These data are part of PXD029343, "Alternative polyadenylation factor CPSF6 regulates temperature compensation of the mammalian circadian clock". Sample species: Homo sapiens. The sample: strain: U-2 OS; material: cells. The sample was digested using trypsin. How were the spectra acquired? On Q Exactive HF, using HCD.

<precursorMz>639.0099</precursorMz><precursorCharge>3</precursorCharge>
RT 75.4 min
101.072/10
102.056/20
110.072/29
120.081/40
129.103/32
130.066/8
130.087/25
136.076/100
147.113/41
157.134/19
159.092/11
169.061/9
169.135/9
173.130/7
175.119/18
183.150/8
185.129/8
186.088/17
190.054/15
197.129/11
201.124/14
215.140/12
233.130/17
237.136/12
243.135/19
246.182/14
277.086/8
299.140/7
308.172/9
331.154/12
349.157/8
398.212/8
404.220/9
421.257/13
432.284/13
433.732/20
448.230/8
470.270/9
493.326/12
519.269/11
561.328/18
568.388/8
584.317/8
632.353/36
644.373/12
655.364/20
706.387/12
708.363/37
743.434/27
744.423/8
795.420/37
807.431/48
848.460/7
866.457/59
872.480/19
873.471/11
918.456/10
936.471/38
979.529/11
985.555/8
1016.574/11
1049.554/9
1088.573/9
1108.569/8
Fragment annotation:
- y1+, 147.113
- y2+, 246.182
- y3++, 173.130
- y4+, 432.284
- y5+, 561.328
- y6+, 708.363
- y7+, 807.431
- y7++, 404.220
- y8+, 936.471
- y9+, 1049.554
- b4+, 448.230
- b5+, 519.269
- b6+, 632.353
- b7+, 795.420
- b7++, 398.212
- b8+, 866.457
- b8++, 433.732
- b9+, 979.529
- b10+, 1108.569
- y1-H2O+, 129.103
- y1-NH3+, 130.087
- y7-CH4SO+, 743.434
- y8-CH4SO+, 872.480
- y8-H2O+, 918.456
- y9-CH4SO+, 985.555
- b3-H2O+, 331.154
- b6-NH3++, 308.172
- internal-AL-CO, 157.134
- internal-AL, 185.129
- internal-LE-CO, 215.140
- internal-HV, 237.136
- internal-LE, 243.135
- internal-M[Oxidation]E, 277.086
- internal-HVAL, 421.257
- Imm-E, 102.056
- Imm-H, 110.072
- Imm-Y, 136.076
Interpretation: NPHVALYALEVM[Oxidation]ESVVK (99%)
Molecular formula: C86H139N21O26S | Precursor mass error: +8.2 ppm | Organism: Homo sapiens | Neutral mass: 1914.008 Da | Residues the ladder does not order: N1-V4